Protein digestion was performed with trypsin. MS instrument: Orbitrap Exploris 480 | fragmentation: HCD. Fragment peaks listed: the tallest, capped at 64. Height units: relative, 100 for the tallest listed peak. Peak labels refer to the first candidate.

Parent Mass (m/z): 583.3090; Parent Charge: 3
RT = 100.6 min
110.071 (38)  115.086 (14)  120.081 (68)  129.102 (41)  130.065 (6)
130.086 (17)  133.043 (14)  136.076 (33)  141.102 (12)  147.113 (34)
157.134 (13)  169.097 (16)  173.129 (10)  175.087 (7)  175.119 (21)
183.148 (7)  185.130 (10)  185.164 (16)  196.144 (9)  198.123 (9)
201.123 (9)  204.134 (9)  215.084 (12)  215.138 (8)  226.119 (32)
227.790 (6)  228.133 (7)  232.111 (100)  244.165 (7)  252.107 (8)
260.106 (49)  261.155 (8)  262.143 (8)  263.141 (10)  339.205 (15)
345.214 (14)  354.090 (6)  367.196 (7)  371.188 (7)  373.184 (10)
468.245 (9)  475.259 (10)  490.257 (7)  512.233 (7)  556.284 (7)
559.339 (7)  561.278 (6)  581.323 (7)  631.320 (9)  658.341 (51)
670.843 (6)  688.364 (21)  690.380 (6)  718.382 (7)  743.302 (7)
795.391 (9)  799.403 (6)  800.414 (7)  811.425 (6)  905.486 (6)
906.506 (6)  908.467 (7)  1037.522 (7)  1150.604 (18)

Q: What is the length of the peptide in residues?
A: Residues: 15.

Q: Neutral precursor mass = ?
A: 1746.905 Da, found by subtracting 1.00728 from the m/z and multiplying the difference by 3.

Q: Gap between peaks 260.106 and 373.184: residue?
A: The gap amounts to 113.078; the matching residue is leucine or isoleucine (L/I) at residue mass 113.084.

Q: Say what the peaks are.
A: {"a2": 232.111, "y6": 658.341, "b2": 260.106, "y1-H2O": 129.102, "Imm-H": 110.071, "y1": 147.113, "PQ internal": 226.119, "y12²⁺": 688.364, "y10": 1150.604, "y1-NH3": 130.086, "a1": 133.043, "b3": 373.184, "y11-NH3²⁺": 631.320, "PQLE internal": 468.245, "PQ-CO internal": 198.123, "y7": 795.391, "y2": 262.143, "PQLELH internal": 718.382, "y9": 1037.522, "PGLED internal": 512.233, "PQLEL internal": 581.323, "y8": 908.467, "b12-NH3²⁺": 670.843, "y5": 561.278}

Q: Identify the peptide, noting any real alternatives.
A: C[Carbamidomethyl]VLPQLELHPGLEDK (confidence 0.99)

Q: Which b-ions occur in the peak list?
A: b2 and b3.

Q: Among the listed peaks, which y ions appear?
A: y1, y2, y5, y6, y7, y8, y9, y10 and y12.